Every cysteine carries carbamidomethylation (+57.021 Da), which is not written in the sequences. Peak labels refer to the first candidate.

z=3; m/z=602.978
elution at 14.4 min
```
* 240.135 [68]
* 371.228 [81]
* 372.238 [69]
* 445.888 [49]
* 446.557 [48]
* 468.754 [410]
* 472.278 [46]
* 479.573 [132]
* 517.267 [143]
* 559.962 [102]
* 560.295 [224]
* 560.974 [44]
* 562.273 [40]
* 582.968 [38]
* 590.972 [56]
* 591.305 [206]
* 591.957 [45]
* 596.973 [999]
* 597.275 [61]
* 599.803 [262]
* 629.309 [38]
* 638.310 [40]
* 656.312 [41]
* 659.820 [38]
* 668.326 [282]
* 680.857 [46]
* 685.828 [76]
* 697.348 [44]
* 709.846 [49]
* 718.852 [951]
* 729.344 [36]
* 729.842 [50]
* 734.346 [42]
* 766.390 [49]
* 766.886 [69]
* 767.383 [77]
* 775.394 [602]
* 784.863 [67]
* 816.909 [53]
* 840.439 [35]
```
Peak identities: y7++ = 468.754; y9++ +FD = 599.803; y10++ +H = 668.326; y11++ +T = 718.852; y11+++ = 479.573; y12++ +I = 775.394; y13+++ +K = 559.962; b3 +EKI = 371.228; b4 +T = 472.278; b13++ = 816.909; y8-H2O++ = 517.267; y10-NH3++ = 659.820; y11-H2O++ = 709.846; y12-H2O++ = 766.390; y12-NH3++ = 766.886; b2-H2O = 240.135; b10-H2O++ = 638.310; parent-H2O+++ = 596.973; y12-NH3++ isotope = 767.383
Peptide candidates: {"EKITHFDHERIPER": 0.90}
Bond coverage: 7 of 13
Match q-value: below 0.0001
Measured neutral mass: 1805.912 Da

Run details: Organism of origin: Flavobacterium sp. F52. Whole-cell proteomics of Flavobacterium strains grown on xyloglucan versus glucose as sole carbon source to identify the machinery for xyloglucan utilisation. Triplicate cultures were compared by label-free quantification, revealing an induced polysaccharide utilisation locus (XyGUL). Recorded for this sample: strain: DSM2064 (UW101); material: whole cells; medium: minimal A medium with glucose. Proteins were digested with trypsin. The instrument was Orbitrap Fusion.